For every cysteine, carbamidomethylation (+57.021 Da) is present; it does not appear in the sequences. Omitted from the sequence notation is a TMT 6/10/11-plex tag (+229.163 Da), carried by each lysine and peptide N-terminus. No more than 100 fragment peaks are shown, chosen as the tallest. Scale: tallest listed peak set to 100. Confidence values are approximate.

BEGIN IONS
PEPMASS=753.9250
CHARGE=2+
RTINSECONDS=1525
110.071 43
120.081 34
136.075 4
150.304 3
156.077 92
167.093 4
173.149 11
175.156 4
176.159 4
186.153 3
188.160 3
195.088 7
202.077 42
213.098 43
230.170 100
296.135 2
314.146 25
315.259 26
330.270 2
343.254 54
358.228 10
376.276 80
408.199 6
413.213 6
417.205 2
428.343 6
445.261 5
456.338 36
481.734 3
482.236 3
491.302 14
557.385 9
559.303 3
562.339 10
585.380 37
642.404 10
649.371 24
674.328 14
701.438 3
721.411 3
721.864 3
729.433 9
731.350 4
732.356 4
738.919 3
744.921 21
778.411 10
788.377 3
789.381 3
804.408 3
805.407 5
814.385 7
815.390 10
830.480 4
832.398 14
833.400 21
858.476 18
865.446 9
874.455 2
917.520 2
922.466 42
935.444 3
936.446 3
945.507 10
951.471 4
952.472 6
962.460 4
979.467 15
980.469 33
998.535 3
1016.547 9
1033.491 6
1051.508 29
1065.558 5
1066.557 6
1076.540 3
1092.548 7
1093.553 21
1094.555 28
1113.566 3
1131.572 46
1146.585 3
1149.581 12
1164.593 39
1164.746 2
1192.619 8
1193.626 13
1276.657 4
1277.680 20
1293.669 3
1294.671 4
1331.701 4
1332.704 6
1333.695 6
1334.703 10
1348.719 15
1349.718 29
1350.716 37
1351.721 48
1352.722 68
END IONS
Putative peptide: LLEGSESADK
P(correct): 99%
Calculated monoisotopic mass: 1505.8343 Da
Cleavages seen: 9 of 9
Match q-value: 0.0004
Precursor neutral mass: 1505.835 Da
Cleavage: one end was not made by the enzyme
Labelled peaks:
230.170	cleaved tag
376.276	y1
343.254	b1
1131.572	b9
922.466	y7
1164.593	y9
585.380	b3
456.338	b2
1051.508	y8
315.259	a1
649.371	y4
744.921	prec-H2O^2
858.476	b6
491.302	y2
778.411	y5
562.339	y3
642.404	b4
945.507	b7
865.446	y6
557.385	a3
1016.547	b8
729.433	b5
1033.491	y8-H2O
428.343	a2
830.480	a6
701.438	a5
1113.566	b9-H2O
998.535	b8-H2O
1146.585	y9-H2O

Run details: This sample is of Chryseobacterium sp. P567 origin. Sample conditions: strain: WX1; material: cells; time: 24 h; medium: doxycycline degradation medium. For digestion, trypsin was used. The instrument was Orbitrap Exploris 480, and the fragmentation method was HCD.